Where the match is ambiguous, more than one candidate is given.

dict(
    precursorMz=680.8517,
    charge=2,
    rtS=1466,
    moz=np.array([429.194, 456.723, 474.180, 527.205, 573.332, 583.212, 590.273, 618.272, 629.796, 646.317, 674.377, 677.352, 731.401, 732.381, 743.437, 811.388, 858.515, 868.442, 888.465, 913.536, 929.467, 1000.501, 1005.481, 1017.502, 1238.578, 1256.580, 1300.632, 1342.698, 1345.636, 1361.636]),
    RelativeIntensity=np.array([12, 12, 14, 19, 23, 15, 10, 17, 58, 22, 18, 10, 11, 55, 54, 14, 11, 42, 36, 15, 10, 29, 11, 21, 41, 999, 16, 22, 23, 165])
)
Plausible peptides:
  TGSSDGLGLGLNAAK	possible, 60%
Measured neutral mass: 1359.689 Da
Marked peaks:
573.332 y6
743.437 y8
913.536 y10
618.272 b7

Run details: The sample is from Periconia digitata. Sample conditions: strain: Y3 (CNCM I-4278); material: mycelium. Proteolysis: trypsin. The mass spectrometer used for acquisition was timsTOF Pro.